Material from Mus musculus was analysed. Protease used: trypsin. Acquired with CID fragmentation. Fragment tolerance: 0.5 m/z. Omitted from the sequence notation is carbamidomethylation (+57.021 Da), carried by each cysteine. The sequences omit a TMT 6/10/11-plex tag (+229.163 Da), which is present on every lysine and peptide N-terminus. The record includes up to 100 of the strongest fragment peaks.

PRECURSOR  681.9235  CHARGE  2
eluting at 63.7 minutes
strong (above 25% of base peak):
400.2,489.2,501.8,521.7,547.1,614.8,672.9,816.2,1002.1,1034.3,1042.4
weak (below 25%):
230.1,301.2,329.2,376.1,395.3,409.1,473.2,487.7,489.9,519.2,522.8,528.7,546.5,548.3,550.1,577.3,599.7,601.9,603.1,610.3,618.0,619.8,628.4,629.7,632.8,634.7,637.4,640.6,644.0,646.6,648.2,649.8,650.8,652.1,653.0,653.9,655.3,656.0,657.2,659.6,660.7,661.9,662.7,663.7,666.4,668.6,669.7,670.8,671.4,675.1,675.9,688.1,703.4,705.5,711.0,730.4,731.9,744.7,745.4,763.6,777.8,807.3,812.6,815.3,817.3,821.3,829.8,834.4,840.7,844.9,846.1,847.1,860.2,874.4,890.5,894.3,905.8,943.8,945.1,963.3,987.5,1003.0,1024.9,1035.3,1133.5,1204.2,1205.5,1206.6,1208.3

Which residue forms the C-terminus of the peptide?
K, lysine.

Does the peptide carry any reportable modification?
Modifications to report: none.

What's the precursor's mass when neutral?
1361.832 Da. Working: subtract the proton mass 1.00728 from the m/z, then multiply by 2.

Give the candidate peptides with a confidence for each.
VAFPTEIK, secure

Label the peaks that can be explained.
301.2 a1 | 329.2 b1 | 376.1 y1 | 400.2 b2 | 489.2 y2 | 519.2 a3 | 547.1 b3 | 672.9 prec-18^2 | 816.2 y5 | 817.3 y5 iso1 | 874.4 b6 | 963.3 y6 | 987.5 b7 | 1034.3 y7 | 1035.3 y7 iso1

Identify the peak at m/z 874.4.
Ion: b6. m/z: 874.4. Corresponds to the first 6 residues (VAFPTE), charge 1+.

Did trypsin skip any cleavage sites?
The peptide contains none.

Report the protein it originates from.
UPF0415 protein C7orf25 homolog (Q91WD4), residues 234 to 241.

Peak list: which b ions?
b1, b2, b3, b6 and b7.